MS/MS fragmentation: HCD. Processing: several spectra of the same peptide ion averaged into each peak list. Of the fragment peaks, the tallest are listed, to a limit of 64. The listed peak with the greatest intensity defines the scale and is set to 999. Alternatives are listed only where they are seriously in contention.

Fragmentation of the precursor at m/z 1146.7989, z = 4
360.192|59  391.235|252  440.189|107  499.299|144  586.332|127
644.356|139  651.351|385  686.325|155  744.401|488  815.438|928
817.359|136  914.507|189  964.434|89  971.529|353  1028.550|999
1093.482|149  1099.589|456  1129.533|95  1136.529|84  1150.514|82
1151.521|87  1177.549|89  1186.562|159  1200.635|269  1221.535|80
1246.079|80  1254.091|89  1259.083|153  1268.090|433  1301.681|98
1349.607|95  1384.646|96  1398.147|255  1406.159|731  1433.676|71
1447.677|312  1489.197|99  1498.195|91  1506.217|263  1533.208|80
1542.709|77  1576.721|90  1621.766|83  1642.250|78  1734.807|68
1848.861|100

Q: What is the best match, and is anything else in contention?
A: Q(-17.03)RGDFVMFEGAQGTLLDIDHGTYPYVTSSNTTAGGVATGSGLGPR (99%)

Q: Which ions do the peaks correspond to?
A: int PYV at 360.192 | b4 at 440.189 | y5 at 499.299 | y6 at 586.332 | y15^2 at 651.351 | b6 at 686.325 | y8 at 744.401 | y9 at 815.438 | b7 at 817.359 | y10 at 914.507 | b8 at 964.434 | y11 at 971.529 | y12 at 1028.550 | b9 at 1093.482 | y13 at 1099.589 | b10 at 1150.514 | b10 iso1 at 1151.521 | b22-H2O^2 at 1177.549 | b22^2 at 1186.562 | y14 at 1200.635 | b11 at 1221.535 | b23-H2O^2 at 1259.083 | b23^2 at 1268.090 | y15 at 1301.681 | b12 at 1349.607 | b25^2 at 1398.147 | b26^2 at 1447.677 | b27-H2O^2 at 1489.197 | b27^2 at 1498.195 | b28-NH3^2 at 1533.208 | b29-NH3^2 at 1576.721 | b30^2 at 1642.250 | b32-NH3^2 at 1734.807 | b17 at 1848.861

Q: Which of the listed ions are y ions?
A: y5, y6, y8, y9, y10, y11, y12, y13, y14 and y15.

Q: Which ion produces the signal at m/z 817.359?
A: m/z 817.359 is due to b7, that is, the first 7 residues (QRGDFVM), charge 1+.